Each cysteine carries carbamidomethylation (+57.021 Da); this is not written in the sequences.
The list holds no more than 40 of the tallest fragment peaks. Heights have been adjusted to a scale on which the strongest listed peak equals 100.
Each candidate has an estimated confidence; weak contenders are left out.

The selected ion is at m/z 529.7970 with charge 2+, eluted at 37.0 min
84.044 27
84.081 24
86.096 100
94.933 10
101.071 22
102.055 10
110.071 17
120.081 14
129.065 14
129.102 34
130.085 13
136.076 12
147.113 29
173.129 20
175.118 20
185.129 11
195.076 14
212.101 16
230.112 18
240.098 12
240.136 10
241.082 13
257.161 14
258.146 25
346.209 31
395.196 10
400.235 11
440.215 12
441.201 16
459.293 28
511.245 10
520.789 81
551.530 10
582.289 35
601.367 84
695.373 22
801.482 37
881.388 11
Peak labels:
84.044 → imm(E-H2O)
84.081 → imm(K-NH3)
86.096 → imm(L/I)
101.071 → a(1)
102.055 → imm(E)
129.102 → y(1)-H2O
130.085 → y(1)-NH3
147.113 → y(1)
185.129 → internal-LA
230.112 → a(2)
240.098 → b(2)-H2O
241.082 → b(2)-NH3
257.161 → y(2)-H2O
258.146 → y(2)-NH3
346.209 → y(3)
440.215 → b(4)-H2O
441.201 → b(4)-NH3
459.293 → y(4)
520.789 → precursor-H2O²⁺
582.289 → b(6)-H2O
601.367 → y(6)
695.373 → b(7)-H2O
801.482 → y(8)
Matches:
- QESLAALAQK [very high, 99%]
Modifications: none
Monoisotopic mass: 1057.5768 Da
Precursor mass error: +2.5 ppm
Share of listed intensity explained: 78%
Bonds covered: 5 of 9
Order not shown by the fragments: Q1-E2, S3-L4, A8-Q9

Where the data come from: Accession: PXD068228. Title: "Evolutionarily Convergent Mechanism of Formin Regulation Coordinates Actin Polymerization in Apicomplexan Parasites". Source species: Toxoplasma gondii ME49. Conditions of this sample: strain: ME49; extract: in-gel tryptic digest. Digestion was done with trypsin. MS used: Orbitrap Eclipse.